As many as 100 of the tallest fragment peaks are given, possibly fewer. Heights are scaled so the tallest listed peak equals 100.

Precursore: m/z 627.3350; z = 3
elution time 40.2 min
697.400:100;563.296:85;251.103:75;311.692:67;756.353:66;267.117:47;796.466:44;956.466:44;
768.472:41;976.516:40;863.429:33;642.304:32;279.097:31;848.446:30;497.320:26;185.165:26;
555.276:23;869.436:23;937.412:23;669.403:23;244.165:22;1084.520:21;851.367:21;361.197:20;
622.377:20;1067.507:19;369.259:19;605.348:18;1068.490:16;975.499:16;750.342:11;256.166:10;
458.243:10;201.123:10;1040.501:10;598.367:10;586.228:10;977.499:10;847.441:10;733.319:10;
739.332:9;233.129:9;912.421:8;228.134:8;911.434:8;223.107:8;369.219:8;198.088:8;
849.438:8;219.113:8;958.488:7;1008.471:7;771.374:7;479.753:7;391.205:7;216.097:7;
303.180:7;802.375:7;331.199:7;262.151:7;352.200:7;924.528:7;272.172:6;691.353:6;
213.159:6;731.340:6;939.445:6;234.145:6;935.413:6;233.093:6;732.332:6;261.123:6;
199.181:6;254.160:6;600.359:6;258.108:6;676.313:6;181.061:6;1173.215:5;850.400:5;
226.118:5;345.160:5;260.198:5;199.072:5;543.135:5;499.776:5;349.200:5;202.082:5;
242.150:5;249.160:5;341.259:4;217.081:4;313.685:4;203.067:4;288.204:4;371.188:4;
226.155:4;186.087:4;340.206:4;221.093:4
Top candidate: RIVQEAVQSINSGHWR
Probability: 99%
Elemental formula: C81H130N28O24; Calculated monoisotopic mass: 1878.9813 Da; Precursor mass error: +1.0 ppm; Intensity explained: 35%; Bonds covered: 11 of 15; Source protein: SEC7 domain-containing protein (LMXM_31_2750, E9B354); Protein's organism: Leishmania mexicana; Measured neutral mass: 1878.983 Da
Annotation: 249.160 [b4(2+)] | 313.685 [b5(2+)] | 349.200 [b6(2+)] | 361.197 [y2] | 369.259 [b3] | 497.320 [b4] | 555.276 [y4] | 642.304 [y5] | 669.403 [a6] | 697.400 [b6] | 739.332 [y6-17] | 756.353 [y6] | 768.472 [a7] | 796.466 [b7] | 869.436 [y7] | 924.528 [b8] | 939.445 [y8-17] | 956.466 [y8] | 1067.507 [y9-17] | 1084.520 [y9]

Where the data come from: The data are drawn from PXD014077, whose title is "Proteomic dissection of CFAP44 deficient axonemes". Sampled organism(s): Leishmania mexicana MHOM/GT/2001/U1103. Recorded for this sample: strain: MHOM/GT/2001/U1103 Cas9 T7; material: flagellar skeletons (axonemes) of promastigotes; genotype: parental (Cas9 T7); extract: detergent- and salt-insoluble flagellar skeleton fraction. Proteolytic enzyme: trypsin. Instrument: Q Exactive; fragmentation: HCD.